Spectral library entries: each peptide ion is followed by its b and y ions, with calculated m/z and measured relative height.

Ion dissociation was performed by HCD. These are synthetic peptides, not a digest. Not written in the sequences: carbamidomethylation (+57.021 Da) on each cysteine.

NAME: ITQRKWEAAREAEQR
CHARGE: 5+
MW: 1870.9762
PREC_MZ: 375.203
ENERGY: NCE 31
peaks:
m/z 175.119 (44.8) "y1+"
m/z 215.139 (10.8) "b2+"
m/z 287.151 (2.2) "y7+++"
m/z 303.178 (41.4) "y2+"
m/z 430.223 (14.6) "y7++"
m/z 432.220 (9.9) "y3+"
m/z 465.741 (55.5) "y8++"
m/z 480.928 (2.5) "b12+++"
m/z 499.299 (100.0) "b4+"
m/z 503.257 (20.2) "y4+"
m/z 507.280 (19.6) "b8++"
m/z 510.603 (20.6) "y12+++"
m/z 530.263 (63.9) "y9++"
m/z 553.289 (36.8) "y13+++"
m/z 623.302 (21.0) "y10++"
m/z 632.300 (6.0) "y5+"
m/z 687.350 (4.0) "y11++"

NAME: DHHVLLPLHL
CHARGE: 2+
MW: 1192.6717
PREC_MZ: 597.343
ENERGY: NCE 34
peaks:
m/z 132.102 (15.4) "y1+"
m/z 253.093 (76.6) "b2+"
m/z 269.161 (100.0) "y2+"
m/z 382.245 (6.8) "y3+"
m/z 390.152 (54.9) "b3+"
m/z 406.724 (5.1) "b7++"
m/z 471.300 (23.5) "y8++"
m/z 479.298 (66.7) "y4+"
m/z 489.220 (31.4) "b4+"
m/z 531.796 (6.5) "b9++"
m/z 539.830 (10.3) "y9++"
m/z 592.382 (14.7) "y5+"
m/z 602.305 (27.1) "b5+"
m/z 705.466 (12.3) "y6+"
m/z 715.389 (36.4) "b6+"
m/z 804.534 (15.1) "y7+"
m/z 812.441 (5.3) "b7+"
m/z 925.525 (12.2) "b8+"
m/z 941.593 (13.5) "y8+"

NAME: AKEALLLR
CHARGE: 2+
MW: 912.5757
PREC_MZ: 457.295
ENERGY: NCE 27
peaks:
m/z 175.119 (4.2) "y1+"
m/z 200.139 (22.9) "b2+"
m/z 288.203 (3.3) "y2+"
m/z 329.182 (9.2) "b3+"
m/z 400.219 (2.5) "b4+"
m/z 401.287 (7.3) "y3+"
m/z 421.777 (18.6) "y7++"
m/z 513.303 (1.6) "b5+"
m/z 514.371 (11.2) "y4+"
m/z 585.408 (33.3) "y5+"
m/z 626.387 (1.5) "b6+"
m/z 714.451 (100.0) "y6+"
m/z 739.471 (0.9) "b7+"
m/z 842.546 (1.1) "y7+"

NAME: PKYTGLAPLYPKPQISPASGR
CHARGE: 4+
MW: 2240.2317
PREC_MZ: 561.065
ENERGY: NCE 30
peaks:
m/z 175.119 (6.5) "y1+"
m/z 226.155 (43.3) "b2+"
m/z 244.135 (18.3) "y5++"
m/z 287.651 (6.4) "y6++"
m/z 319.172 (4.7) "y3+"
m/z 389.218 (12.5) "b3+"
m/z 390.210 (12.1) "y4+"
m/z 414.734 (9.4) "b8++"
m/z 456.749 (42.7) "y9++"
m/z 471.276 (5.1) "b9++"
m/z 487.262 (78.2) "y5+"
m/z 490.266 (3.9) "b4+"
m/z 504.284 (83.5) "y14+++"
m/z 520.796 (22.0) "y10++"
m/z 547.287 (3.1) "b5+"
m/z 569.322 (99.3) "y11++"
m/z 574.294 (30.9) "y6+"
m/z 650.854 (95.2) "y12++"
m/z 660.372 (19.0) "b6+"
m/z 687.378 (13.0) "y7+"
m/z 707.396 (40.8) "y13++"
m/z 715.400 (6.0) "y20+++"
m/z 731.409 (56.2) "b7+"
m/z 755.922 (100.0) "y14++"
m/z 777.938 (9.0) "b14++"
m/z 912.490 (47.5) "y9+"
m/z 941.545 (12.3) "b9+"
m/z 1137.637 (12.7) "y11+"

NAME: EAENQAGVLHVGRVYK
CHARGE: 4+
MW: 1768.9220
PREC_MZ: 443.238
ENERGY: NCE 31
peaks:
m/z 147.113 (21.2) "y1+"
m/z 189.120 (0.9) "y4+++"
m/z 201.087 (9.3) "b2+"
m/z 286.836 (4.5) "y7+++"
m/z 310.176 (7.8) "y2+"
m/z 311.687 (3.1) "y5++"
m/z 324.531 (6.3) "y8+++"
m/z 330.130 (2.0) "b3+"
m/z 357.554 (3.9) "y9+++"
m/z 361.221 (6.6) "y6++"
m/z 376.561 (20.2) "y10+++"
m/z 400.240 (7.0) "y11+++"
m/z 409.245 (1.8) "y3+"
m/z 429.751 (70.2) "y7++"
m/z 442.926 (4.2) "y12+++"
m/z 444.173 (3.5) "b4+"
m/z 480.941 (1.2) "y13+++"
m/z 486.293 (57.5) "y8++"
m/z 535.827 (14.1) "y9++"
m/z 564.338 (100.0) "y10++"
m/z 565.346 (18.3) "y4+"
m/z 572.231 (6.8) "b5+"
m/z 599.856 (39.9) "y11++"
m/z 622.367 (34.8) "y5+"
m/z 663.886 (4.0) "y12++"
m/z 720.907 (1.8) "y13++"
m/z 721.436 (40.2) "y6+"
m/z 858.494 (19.5) "y7+"
m/z 971.578 (4.7) "y8+"
m/z 1127.668 (1.2) "y10+"

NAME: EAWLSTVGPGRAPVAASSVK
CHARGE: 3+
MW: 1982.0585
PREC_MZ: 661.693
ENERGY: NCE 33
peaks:
m/z 147.113 (12.1) "y1+"
m/z 201.087 (6.0) "b2+"
m/z 246.181 (6.9) "y2+"
m/z 333.213 (4.8) "y3+"
m/z 387.166 (13.2) "b3+"
m/z 420.245 (5.6) "y4+"
m/z 491.282 (1.3) "y5+"
m/z 493.293 (0.7) "y10++"
m/z 500.250 (3.3) "b4+"
m/z 562.320 (5.6) "y6+"
m/z 570.330 (10.4) "y12++"
m/z 598.841 (40.1) "y13++"
m/z 648.375 (19.1) "y14++"
m/z 661.846 (0.9) "b13++"
m/z 698.899 (27.1) "y15++"
m/z 742.415 (100.0) "y16++"
m/z 758.441 (3.7) "y8+"
m/z 798.957 (45.3) "y17++"
m/z 829.478 (2.1) "y9+"
m/z 891.997 (16.6) "y18++"
m/z 927.515 (1.1) "y19++"
m/z 1139.653 (1.1) "y12+"